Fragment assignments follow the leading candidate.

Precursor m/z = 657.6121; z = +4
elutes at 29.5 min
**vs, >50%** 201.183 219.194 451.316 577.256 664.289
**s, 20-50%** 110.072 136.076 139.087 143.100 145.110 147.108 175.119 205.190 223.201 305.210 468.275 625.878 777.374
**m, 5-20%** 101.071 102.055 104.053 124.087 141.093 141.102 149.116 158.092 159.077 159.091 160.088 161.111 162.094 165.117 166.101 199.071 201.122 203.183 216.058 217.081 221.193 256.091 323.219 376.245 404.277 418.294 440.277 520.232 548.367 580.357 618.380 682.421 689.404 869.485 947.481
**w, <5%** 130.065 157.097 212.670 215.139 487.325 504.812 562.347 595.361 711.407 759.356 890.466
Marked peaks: {"175.119": "y1 +R", "520.232": "y4 +SEE", "577.256": "y5 +G", "664.289": "y6 +S", "777.374": "y7 +L", "890.466": "y8 +L", "947.481": "y9 +G", "376.245": "b1 +(itraq8)-A", "504.812": "b4++ +K(itraq8)EA", "625.878": "b6++ +LE", "682.421": "b7++ +L", "869.485": "b11++", "158.092": "y1-NH3", "759.356": "y7-H2O", "102.055": "E immonium", "305.210": "tag ion"}
Candidates:
1. (itraq8)-AK(itraq8)EALELTDTGLLSGSEER [0.99]
Modifications: an iTRAQ 8-plex tag on the N-terminus and an iTRAQ 8-plex tag on K2
Formula: C98[13C]14H191N29[15N]2O40
Theoretical neutral mass: 2626.4275 Da
Error: -3.1 ppm
Intensity explained: 32%
Bond coverage: 11 of 18
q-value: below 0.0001
Protein: Cytoplasmic dynein 1 heavy chain 1 (A0A3Q1GM75)
Protein positions: 1292-1310
Stretches of unproven order: K2-A4, L5-E6, T8-T10, S16-E18

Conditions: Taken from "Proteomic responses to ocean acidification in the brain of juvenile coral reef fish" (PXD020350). The specimen is from Acanthochromis polyacanthus. Conditions of this sample: material: whole brain; time: juvenile, 5 weeks old; extract: protein, tryptic peptides, SCX fractionated; mixed channels: control and elevated CO2 (short-term, long-term, inter-generational) for sensitive and tolerant parental phenotypes. Peptides were generated by digestion with trypsin. The instrument in this experiment was Q Exactive HF.